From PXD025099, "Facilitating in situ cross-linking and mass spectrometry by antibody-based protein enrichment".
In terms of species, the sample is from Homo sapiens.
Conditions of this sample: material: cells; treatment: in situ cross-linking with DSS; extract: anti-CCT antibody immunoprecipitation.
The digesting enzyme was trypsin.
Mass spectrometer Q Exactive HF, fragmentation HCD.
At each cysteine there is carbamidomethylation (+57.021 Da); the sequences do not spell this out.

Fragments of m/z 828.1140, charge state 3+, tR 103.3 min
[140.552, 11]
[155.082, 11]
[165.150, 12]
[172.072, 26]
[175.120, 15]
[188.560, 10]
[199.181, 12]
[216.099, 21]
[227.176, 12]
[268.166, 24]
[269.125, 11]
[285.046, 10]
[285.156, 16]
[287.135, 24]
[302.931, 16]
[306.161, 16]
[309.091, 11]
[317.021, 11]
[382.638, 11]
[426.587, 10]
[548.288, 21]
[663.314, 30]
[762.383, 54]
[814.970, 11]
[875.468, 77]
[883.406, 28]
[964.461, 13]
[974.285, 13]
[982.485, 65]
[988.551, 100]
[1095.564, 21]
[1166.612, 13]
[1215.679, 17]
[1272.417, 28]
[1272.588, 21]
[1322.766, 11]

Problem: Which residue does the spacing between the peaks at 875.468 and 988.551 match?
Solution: The spacing of 113.083 matches leucine or isoleucine (L/I), whose residue mass is 113.084.

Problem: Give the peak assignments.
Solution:
  175.120 y1+ +R
  306.161 y2+ +M
  548.288 y4+ +EI
  663.314 y5+ +D
  762.383 y6+ +V
  875.468 y7+ +L
  988.551 y8+ +L
  1215.679 y10+ +NI
  172.072 b1+ +[Carbamyl]-Q
  285.156 b2+ +L
  883.406 b7+
  982.485 b8+ +V
  1095.564 b9+ +I
  1166.612 b10+ +A
  964.461 b8-H2O+
  199.181 internal LL-CO
  216.099 internal TN
  227.176 internal LL
  269.125 internal ATN-H2O
  287.135 internal ATN

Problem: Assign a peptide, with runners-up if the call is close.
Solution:
#1 [Carbamyl]-QLLHSCTVIATNILLVDEIMR (probable)